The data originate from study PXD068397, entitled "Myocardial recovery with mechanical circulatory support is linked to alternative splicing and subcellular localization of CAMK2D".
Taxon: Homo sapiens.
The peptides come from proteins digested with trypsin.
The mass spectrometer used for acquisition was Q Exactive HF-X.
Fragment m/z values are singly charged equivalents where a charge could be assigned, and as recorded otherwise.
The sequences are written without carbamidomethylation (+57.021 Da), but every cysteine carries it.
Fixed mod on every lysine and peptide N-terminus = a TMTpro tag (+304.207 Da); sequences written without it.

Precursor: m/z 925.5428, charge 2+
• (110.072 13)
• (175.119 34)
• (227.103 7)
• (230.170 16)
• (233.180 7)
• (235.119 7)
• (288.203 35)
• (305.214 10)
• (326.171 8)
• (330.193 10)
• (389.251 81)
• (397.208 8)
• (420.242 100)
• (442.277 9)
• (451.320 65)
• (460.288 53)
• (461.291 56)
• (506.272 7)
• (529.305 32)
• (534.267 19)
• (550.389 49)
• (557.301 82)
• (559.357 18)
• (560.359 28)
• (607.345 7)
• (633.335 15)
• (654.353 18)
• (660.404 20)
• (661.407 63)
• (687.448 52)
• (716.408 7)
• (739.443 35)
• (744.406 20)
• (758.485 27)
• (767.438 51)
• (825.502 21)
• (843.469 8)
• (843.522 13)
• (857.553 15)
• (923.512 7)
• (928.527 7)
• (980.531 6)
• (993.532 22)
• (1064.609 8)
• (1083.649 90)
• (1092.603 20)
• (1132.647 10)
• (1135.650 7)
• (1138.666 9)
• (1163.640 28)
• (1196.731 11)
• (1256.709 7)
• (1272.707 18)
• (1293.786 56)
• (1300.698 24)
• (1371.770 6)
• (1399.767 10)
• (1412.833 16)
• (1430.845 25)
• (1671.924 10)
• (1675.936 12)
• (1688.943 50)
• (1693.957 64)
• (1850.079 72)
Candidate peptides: {"DHPLPEVAHVK": "near certain, 99%"}
PTMs: only the fixed ones
Elemental formula: C72[13C]14H138N18[15N]4O22
Calculated mass: 1849.0707 Da
Precursor error: +0.2 ppm
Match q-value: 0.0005
From protein: Cytochrome c oxidase subunit 4 isoform 1, mitochondrial (COX4I1, P13073)
Annotation:
• (110.072 13) = imm(H)
• (175.119 34) = none
• (227.103 7) = int PE
• (230.170 16) = none
• (233.180 7) = none
• (235.119 7) = int HP
• (288.203 35) = none
• (305.214 10) = intact tag
• (326.171 8) = int PEV
• (330.193 10) = none
• (389.251 81) = none
• (397.208 8) = int PEVA
• (420.242 100) = b1
• (442.277 9) = none
• (451.320 65) = y1
• (460.288 53) = none
• (461.291 56) = none
• (506.272 7) = none
• (529.305 32) = a2
• (534.267 19) = int PEVAH
• (550.389 49) = y2
• (557.301 82) = b2
• (559.357 18) = none
• (560.359 28) = none
• (607.345 7) = int PLPEVA
• (633.335 15) = int PEVAHV
• (654.353 18) = b3
• (660.404 20) = none
• (661.407 63) = none
• (687.448 52) = y3
• (716.408 7) = none
• (739.443 35) = a4
• (744.406 20) = none
• (758.485 27) = y4
• (767.438 51) = b4
• (825.502 21) = none
• (843.469 8) = none
• (843.522 13) = none
• (857.553 15) = y5
• (923.512 7) = none
• (928.527 7) = none
• (980.531 6) = none
• (993.532 22) = b6
• (1064.609 8) = a7
• (1083.649 90) = y7
• (1092.603 20) = b7
• (1132.647 10) = none
• (1135.650 7) = a8
• (1138.666 9) = none
• (1163.640 28) = b8
• (1196.731 11) = y8
• (1256.709 7) = none
• (1272.707 18) = a9
• (1293.786 56) = y9
• (1300.698 24) = b9
• (1371.770 6) = a10
• (1399.767 10) = b10
• (1412.833 16) = y10-H2O
• (1430.845 25) = y10
• (1671.924 10) = none
• (1675.936 12) = none
• (1688.943 50) = none
• (1693.957 64) = none
• (1850.079 72) = precursor